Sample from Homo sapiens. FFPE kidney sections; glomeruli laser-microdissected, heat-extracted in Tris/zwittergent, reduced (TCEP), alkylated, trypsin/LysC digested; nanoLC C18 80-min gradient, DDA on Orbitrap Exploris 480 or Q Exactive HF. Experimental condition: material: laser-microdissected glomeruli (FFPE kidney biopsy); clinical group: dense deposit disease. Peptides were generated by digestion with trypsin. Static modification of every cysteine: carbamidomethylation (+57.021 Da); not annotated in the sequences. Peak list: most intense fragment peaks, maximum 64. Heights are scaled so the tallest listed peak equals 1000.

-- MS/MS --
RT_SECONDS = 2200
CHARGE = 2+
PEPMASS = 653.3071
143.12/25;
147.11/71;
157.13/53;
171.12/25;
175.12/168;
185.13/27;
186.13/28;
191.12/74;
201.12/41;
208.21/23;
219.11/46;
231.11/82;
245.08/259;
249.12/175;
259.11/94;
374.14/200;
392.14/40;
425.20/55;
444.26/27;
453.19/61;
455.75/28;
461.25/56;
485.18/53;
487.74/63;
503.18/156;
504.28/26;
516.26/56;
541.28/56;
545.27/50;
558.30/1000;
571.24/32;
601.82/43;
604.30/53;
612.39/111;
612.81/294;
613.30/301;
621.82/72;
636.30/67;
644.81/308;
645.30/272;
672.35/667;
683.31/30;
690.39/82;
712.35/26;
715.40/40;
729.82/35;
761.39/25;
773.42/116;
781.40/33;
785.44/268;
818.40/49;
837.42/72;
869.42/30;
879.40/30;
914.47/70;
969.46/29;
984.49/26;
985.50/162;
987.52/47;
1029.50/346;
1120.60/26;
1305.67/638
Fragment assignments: 175.12 y1 +R, 461.25 y4 +SAQ, 558.30 y5 +P, 672.35 y6 +N, 785.44 y7 +L, 914.47 y8 +E, 1029.50 y9 +D, 392.14 b3 +EFD, 541.28 y5-NH3, 259.11 b2-H2O, 374.14 b3-H2O, 503.18 b4-H2O, 249.12 a2, 245.08 int(DE)
Interpretation: EFDELNPSAQR - 99%
Modified residues: none; Molecular formula: C55H84N16O21; Precursor error: -0.0 ppm; Share of listed intensity explained: 47%; Cleavages seen: 7 of 10; Protein: Sarcoplasmic/endoplasmic reticulum calcium ATPase 2 (ATP2A2, P16615); Protein positions: 656-666; Organism: Homo sapiens; Residues whose order the peaks leave open: E1-F2, S8-Q10